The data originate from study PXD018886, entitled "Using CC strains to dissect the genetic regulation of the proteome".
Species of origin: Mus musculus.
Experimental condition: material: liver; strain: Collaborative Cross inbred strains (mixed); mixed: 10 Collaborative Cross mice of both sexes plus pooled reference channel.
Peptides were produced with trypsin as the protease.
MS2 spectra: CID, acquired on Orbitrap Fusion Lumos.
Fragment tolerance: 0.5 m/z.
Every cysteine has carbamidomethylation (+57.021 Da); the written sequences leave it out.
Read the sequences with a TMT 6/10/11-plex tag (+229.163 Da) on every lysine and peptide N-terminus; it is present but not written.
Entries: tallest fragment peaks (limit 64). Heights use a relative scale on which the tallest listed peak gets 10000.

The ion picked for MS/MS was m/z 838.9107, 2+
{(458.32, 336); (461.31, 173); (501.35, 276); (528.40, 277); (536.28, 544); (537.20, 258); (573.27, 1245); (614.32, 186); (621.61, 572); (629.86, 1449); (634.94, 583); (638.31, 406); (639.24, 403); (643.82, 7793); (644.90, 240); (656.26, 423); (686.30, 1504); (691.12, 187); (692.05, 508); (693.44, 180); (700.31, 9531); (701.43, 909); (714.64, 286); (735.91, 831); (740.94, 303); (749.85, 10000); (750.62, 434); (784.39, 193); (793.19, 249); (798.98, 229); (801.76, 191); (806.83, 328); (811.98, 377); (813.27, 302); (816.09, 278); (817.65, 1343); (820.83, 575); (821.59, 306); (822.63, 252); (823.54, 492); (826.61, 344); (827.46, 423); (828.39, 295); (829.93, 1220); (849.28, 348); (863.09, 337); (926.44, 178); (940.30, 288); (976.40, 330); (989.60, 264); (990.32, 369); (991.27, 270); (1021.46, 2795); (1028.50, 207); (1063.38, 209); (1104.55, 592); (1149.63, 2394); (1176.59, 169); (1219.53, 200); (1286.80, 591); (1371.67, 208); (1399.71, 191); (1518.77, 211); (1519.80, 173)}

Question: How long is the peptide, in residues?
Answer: 12 residues in total.

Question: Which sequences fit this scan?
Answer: IDDIYGDQHLVC - 99%

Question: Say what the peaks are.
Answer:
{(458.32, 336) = b2; (461.31, 173) = unassigned; (501.35, 276) = unassigned; (528.40, 277) = y4; (536.28, 544) = unassigned; (537.20, 258) = unassigned; (573.27, 1245) = b3; (614.32, 186) = unassigned; (621.61, 572) = unassigned; (629.86, 1449) = unassigned; (634.94, 583) = unassigned; (638.31, 406) = y5-H2O; (639.24, 403) = unassigned; (643.82, 7793) = b9++; (644.90, 240) = unassigned; (656.26, 423) = y5; (686.30, 1504) = b4; (691.12, 187) = unassigned; (692.05, 508) = unassigned; (693.44, 180) = unassigned; (700.31, 9531) = b10++; (701.43, 909) = unassigned; (714.64, 286) = unassigned; (735.91, 831) = unassigned; (740.94, 303) = unassigned; (749.85, 10000) = b11++; (750.62, 434) = unassigned; (784.39, 193) = unassigned; (793.19, 249) = unassigned; (798.98, 229) = unassigned; (801.76, 191) = unassigned; (806.83, 328) = unassigned; (811.98, 377) = unassigned; (813.27, 302) = unassigned; (816.09, 278) = unassigned; (817.65, 1343) = unassigned; (820.83, 575) = unassigned; (821.59, 306) = unassigned; (822.63, 252) = unassigned; (823.54, 492) = unassigned; (826.61, 344) = unassigned; (827.46, 423) = unassigned; (828.39, 295) = unassigned; (829.93, 1220) = parent-H2O++; (849.28, 348) = b5; (863.09, 337) = unassigned; (926.44, 178) = unassigned; (940.30, 288) = unassigned; (976.40, 330) = unassigned; (989.60, 264) = unassigned; (990.32, 369) = unassigned; (991.27, 270) = unassigned; (1021.46, 2795) = b7; (1028.50, 207) = unassigned; (1063.38, 209) = unassigned; (1104.55, 592) = y9; (1149.63, 2394) = b8; (1176.59, 169) = unassigned; (1219.53, 200) = y10; (1286.80, 591) = unassigned; (1371.67, 208) = a10; (1399.71, 191) = b10; (1518.77, 211) = unassigned; (1519.80, 173) = unassigned}

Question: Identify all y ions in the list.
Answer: y4, y5, y9 and y10.

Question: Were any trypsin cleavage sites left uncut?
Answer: Zero missed sites.

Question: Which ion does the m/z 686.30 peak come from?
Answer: It is b4 at m/z 686.30: the first 4 residues (IDDI), charge 1+.

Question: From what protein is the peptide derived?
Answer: Glycine dehydrogenase (decarboxylating), mitochondrial (Gldc, Q91W43), residues 994 to 1005.